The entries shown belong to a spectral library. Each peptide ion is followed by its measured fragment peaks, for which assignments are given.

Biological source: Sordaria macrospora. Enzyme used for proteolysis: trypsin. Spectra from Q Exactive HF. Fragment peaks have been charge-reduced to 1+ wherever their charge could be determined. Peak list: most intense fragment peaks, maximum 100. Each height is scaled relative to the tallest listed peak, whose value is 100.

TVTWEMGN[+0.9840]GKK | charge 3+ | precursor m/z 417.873
100.076   5; 101.072   11;
102.056   5 <imm E>; 104.054   12 <imm M>;
110.072   40; 115.087   2;
120.081   19; 127.087   3;
128.107   5; 129.066   11;
129.103   34 <y1-H2O>; 129.113   1;
130.066   11; 130.087   6 <y1-NH3>;
132.081   10; 136.076   16;
138.066   2; 143.082   3;
143.118   2; 145.097   11;
147.113   14 <y1>; 155.082   5;
155.118   4; 157.134   2;
158.093   4; 159.077   3;
159.092   11 <imm W>; 170.060   3;
173.093   9; 173.129   100 <a2>;
175.119   20; 183.114   2 <b2-H2O>;
186.124   6; 187.087   10;
189.087   1; 191.084   2;
191.118   3; 193.097   3;
197.128   1; 201.088   3;
201.124   18 <b2>; 204.135   10;
222.571   2; 224.133   3 <y4^2>;
233.166   2; 243.111   1;
246.127   3; 248.124   3;
260.140   39; 273.135   14;
275.208   3 <y2>; 276.147   7;
283.141   5; 288.135   22;
288.201   4; 294.156   4;
301.130   3; 302.133   7;
330.700   3; 332.230   18 <y3>;
339.706   4; 340.162   3;
348.155   4; 358.174   4 <internal GN[+0.9840]GK>;
373.681   1 <y7-H2O^2>; 385.226   3;
400.231   3; 429.247   2 <y4-H2O>;
434.236   3; 444.286   3;
447.259   9 <y4>; 464.287   6;
475.723   2 <y8^2>; 485.277   1;
486.271   3; 488.315   1;
490.276   3; 503.295   3;
504.279   24 <y5>; 532.309   9;
533.311   11; 541.346   20;
547.317   3; 558.344   6;
566.293   3; 593.331   6;
599.275   1; 616.375   1;
617.310   4; 619.318   1;
633.380   5; 635.319   17 <y6>;
664.369   13; 695.370   5;
696.374   20; 746.353   12 <y7-H2O>;
764.362   18 <y7>; 765.380   6;
933.415   4 <y8-NH3>; 950.436   1 <y8>
Assignment confidence: secure

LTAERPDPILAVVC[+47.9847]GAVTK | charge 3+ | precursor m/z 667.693
142.122   6; 145.061   7;
147.113   18 <y1>; 155.082   65;
159.092   7; 171.113   6;
173.129   6; 175.120   14;
185.128   6; 187.145   12 <a2>;
199.108   6; 199.181   13;
201.123   6 <y4-NH3^2>; 215.140   11 <b2>;
218.150   6; 227.176   11;
228.098   73; 228.134   17 <internal GAV>;
230.150   6 <y2-H2O>; 233.166   11;
235.118   9; 240.171   9;
242.186   13; 244.130   6;
244.166   11; 248.161   54 <y2>;
261.159   11; 268.166   63 <b3-H2O>;
276.102   34; 288.203   13;
304.096   22; 314.136   11;
341.217   6; 345.215   7;
347.229   59 <y3>; 359.027   6;
365.220   14; 375.133   8;
379.128   5 <internal VC[+47.9847]GA>; 387.239   27;
415.235   21; 416.268   7;
418.266   19 <y4>; 432.157   10;
475.289   64 <y5>; 478.194   11;
480.246   7; 500.323   13;
528.315   6; 529.347   14;
543.314   6; 549.235   15;
569.265   11; 626.280   19 <y6>;
629.374   31; 634.352   5;
642.432   13; 657.365   8;
670.323   7; 678.348   90;
725.353   13 <y7>; 728.449   8;
737.460   6; 751.408   6;
755.504   7; 765.381   7;
779.389   7; 783.404   44 <b7>;
789.379   21; 807.389   28 <y8-NH3>;
815.518   17; 829.493   17;
851.030   23; 851.543   16;
852.462   12 <a8>; 856.567   11;
880.455   54 <b8>; 892.473   7;
895.452   7 <y9>; 920.473   43;
927.608   15; 965.546   47 <a9>;
966.535   8; 993.538   64 <b9>;
995.525   17; 998.644   16;
1064.559   7; 1067.545   43;
1106.611   5; 1108.598   23;
1116.601   8; 1135.682   5;
1135.692   8; 1177.661   8 <b11>;
1178.643   6; 1180.616   6;
1232.750   100; 1237.657   21;
1334.672   26; 1360.843   13
Assignment confidence: probable